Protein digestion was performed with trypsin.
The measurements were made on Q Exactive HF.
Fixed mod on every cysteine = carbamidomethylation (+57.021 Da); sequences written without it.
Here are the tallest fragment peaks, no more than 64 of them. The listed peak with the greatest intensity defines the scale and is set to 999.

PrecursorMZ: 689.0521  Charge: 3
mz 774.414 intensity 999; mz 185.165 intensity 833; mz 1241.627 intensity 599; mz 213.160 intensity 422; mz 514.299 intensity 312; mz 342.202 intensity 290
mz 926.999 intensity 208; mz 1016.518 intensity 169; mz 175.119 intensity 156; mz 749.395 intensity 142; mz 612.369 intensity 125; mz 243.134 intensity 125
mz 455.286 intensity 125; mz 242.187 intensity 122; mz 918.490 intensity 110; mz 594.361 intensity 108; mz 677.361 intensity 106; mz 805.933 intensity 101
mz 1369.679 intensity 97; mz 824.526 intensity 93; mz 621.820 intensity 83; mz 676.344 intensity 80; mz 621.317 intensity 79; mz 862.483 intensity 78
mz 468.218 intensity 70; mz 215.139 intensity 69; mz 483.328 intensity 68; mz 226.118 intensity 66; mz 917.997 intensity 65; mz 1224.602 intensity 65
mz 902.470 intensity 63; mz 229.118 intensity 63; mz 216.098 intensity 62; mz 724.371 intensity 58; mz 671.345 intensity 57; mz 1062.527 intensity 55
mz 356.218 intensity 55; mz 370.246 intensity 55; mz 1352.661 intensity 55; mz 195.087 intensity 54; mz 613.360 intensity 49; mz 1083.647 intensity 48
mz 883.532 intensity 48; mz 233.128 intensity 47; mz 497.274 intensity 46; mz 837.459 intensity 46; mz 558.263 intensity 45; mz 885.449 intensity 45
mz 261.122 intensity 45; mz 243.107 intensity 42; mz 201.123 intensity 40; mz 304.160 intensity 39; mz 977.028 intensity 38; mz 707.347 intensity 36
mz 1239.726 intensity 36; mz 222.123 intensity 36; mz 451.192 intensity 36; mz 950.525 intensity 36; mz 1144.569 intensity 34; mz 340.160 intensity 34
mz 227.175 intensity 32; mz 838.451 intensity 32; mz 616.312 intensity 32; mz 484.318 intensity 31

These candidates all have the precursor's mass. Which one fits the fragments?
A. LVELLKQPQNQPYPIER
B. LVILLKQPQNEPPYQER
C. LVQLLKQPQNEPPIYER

A
The counts of b and y ions that match are 19 for A, 4 for B and 7 for C.

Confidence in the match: firm, 99%
Fragment assignments: 175.119 y1 | 304.160 y2 | 514.299 y4 | 677.361 y5 | 774.414 y6 | 902.470 y7 | 1016.518 y8 | 1144.569 y9 | 1241.627 y10 | 621.317 y10(2+) | 1369.679 y11 | 749.395 y12(2+) | 805.933 y13(2+) | 862.483 y14(2+) | 926.999 y15(2+) | 213.160 b2 | 342.202 b3 | 455.286 b4 | 824.526 b7 | 497.274 y4-17 | 885.449 y7-17 | 1224.602 y10-17 | 1352.661 y11-17 | 676.344 y11-18(2+) | 917.997 y15-18(2+) | 918.490 y15-17(2+) | 185.165 a2 | 201.123 internal VE-28 | 215.139 internal EL-28 | 226.118 internal QP | 227.175 internal LL | 229.118 internal VE | 233.128 internal PY-28 | 242.187 internal LK | 243.107 internal QN | 243.134 internal EL | 261.122 internal PY | 340.160 internal PQN | 356.218 internal ELL | 370.246 internal LKQ | 468.218 internal QPQN | 483.328 internal LLKQ | 621.820 y10(2+)+i